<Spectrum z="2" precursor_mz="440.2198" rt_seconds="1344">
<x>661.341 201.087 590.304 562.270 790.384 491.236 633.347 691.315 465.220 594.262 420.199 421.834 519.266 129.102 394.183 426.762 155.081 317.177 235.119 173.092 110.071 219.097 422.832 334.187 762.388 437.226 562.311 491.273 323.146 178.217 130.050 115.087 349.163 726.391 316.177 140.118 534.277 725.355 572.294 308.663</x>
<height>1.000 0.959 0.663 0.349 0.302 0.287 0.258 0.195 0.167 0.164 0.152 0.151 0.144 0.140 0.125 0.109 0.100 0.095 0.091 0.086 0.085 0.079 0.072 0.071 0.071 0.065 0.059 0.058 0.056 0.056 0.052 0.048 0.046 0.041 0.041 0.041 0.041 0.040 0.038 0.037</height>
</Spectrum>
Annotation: 219.097 (y2); 334.187 (b3); 519.266 (b6); 590.304 (b7); 661.341 (b8); 790.384 (b9); 201.087 (y2-H2O); 316.177 (b3-H2O); 572.294 (b7-H2O); 491.273 (a6); 562.311 (a7); 633.347 (a8); 762.388 (a9); 235.119 (internal-PH); 323.146 (internal-HGGA); 349.163 (internal-PHGG); 420.199 (internal-PHGGA); 491.236 (internal-PHGGAA); 110.071 (Imm-H)
Peptide call: VPHGGAAAEA - 0.99
Chemical formula: C37H58N12O13 | Mass error: +0.5 ppm | Bonds covered: 5 of 9 | Source protein: Zinc finger protein ZXDC (ZXDC, Q2QGD7) | Protein's organism: Homo sapiens | Observed mass: 878.425 Da

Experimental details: Origin (species): Homo sapiens. Experimental condition: extract: HLA-I bound peptides (immunoprecipitation). Digestion: none; peptides measured without protease treatment. MS instrument: Orbitrap Fusion Lumos | fragmentation: HCD.